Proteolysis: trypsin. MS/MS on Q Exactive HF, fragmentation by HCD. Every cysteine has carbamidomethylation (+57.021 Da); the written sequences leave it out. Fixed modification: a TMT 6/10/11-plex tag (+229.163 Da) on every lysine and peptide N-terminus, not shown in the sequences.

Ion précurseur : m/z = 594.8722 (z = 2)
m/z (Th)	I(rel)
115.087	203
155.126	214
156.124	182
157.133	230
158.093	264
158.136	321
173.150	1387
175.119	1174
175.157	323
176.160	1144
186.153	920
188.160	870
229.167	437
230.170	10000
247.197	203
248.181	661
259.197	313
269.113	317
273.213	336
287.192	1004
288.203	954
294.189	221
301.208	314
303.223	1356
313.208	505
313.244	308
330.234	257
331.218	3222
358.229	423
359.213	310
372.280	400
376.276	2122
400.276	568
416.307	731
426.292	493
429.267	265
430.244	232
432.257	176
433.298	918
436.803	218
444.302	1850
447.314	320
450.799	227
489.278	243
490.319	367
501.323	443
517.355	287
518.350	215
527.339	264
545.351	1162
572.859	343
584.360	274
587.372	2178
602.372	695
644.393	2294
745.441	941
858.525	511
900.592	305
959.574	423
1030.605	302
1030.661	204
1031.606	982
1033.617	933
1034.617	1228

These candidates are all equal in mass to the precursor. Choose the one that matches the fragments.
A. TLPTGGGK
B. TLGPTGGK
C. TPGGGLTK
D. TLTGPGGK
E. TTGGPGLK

Choice D, TLTGPGGK.

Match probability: 0.99
What each peak is: 230.17 cleaved tag; 331.22 b1; 644.39 y5; 587.37 y4; 376.28 y1; 444.30 b2; 303.22 a1; 545.35 b3; 745.44 y6; 433.30 y2; 416.31 a2; 602.37 b4; 858.53 y7; 426.29 b2-H2O; 490.32 y3; 517.36 a3; 584.36 b4-H2O; 527.34 b3-H2O; 294.19 y4^2+